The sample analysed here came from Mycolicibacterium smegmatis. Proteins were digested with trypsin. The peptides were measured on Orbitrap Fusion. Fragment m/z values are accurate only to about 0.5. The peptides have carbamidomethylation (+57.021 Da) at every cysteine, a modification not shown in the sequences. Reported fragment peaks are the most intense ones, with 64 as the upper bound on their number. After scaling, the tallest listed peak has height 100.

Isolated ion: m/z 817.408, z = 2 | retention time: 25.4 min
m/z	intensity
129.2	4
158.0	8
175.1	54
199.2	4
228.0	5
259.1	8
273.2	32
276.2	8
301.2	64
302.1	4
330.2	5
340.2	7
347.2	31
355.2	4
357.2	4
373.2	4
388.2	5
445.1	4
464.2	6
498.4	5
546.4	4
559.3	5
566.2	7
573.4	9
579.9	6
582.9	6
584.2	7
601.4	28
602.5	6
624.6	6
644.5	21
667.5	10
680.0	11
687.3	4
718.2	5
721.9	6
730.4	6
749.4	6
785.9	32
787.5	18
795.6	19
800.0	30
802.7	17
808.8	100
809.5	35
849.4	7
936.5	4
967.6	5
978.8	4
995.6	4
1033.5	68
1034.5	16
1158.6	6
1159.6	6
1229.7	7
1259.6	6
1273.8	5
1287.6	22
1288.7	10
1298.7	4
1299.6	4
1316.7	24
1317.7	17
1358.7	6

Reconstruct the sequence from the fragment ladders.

Precursor m/z = 817.408, charge = 2+, neutral mass = 1632.801 Da.

Series: y; read from: C-terminus; start: water plus a proton (19.018):
y1 175.1: +156.1 = R
y2 276.2: +101.1 = T
y3 347.2: +71.0 = A
y? 849.4: +502.2 = unidentified residues
y? 936.5: +87.1 = S
y? 1033.5: +97.0 = P
Whole peptide (MH+) minus the last y ion: 600.3 = unidentified residues

The b ions, taken from the N-terminus, build up from a proton (1.007):
b2 301.2: +300.2 = a gap consistent with H + Y, or N + W
b3 388.2: +87.0 = S
b4 445.1: +56.9 = G
b5 601.4: +156.3 = R
b? 995.6: +394.2 = unidentified residues
b? 1158.6: +163.0 = Y
b? 1287.6: +129.0 = E
b? 1358.7: +71.1 = A
Between the last b ion and the whole peptide (MH+ - H2O): 257.1 = a gap consistent with A + W, or C(+57.02) + P, or E + K/Q, or R + T

Across the two ladders, b 995.6 to the complement of y 849.4: 210.2 = a gap consistent with L/I + P

Putting the steps together: <gap 300.2>SGRPS<gap 210.2>YEATR. This is not a full sequence.

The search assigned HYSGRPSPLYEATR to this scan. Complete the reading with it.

HY weighs 300.122, for the gap of 300.2.
PL weighs 210.137, for the gap of 210.2.
Peptide mass: 1632.801 Da (calculated).

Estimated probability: 0.99
What each peak is: y1-NH3 (158.0); y1 (175.1); y2-NH3 (259.1); a2 (273.2); y2 (276.2); b2 (301.2); y3-NH3 (330.2); y3 (347.2); b3 (388.2); b4 (445.1); a5 (573.4); b5-NH3 (584.2); b5 (601.4); b5 13C (602.5); b11^2 (644.5); y12^2 (667.5); b12^2 (680.0); precursor-H2O^2 (808.8); y7 (849.4); y8 (936.5); a9 (967.6); b9 (995.6); y9 (1033.5); y9 13C (1034.5); b10 (1158.6); y11-NH3 (1229.7); a11 (1259.6); b11 (1287.6); b11 13C (1288.7); y12-NH3 (1316.7); y12-NH3 13C (1317.7); b12 (1358.7)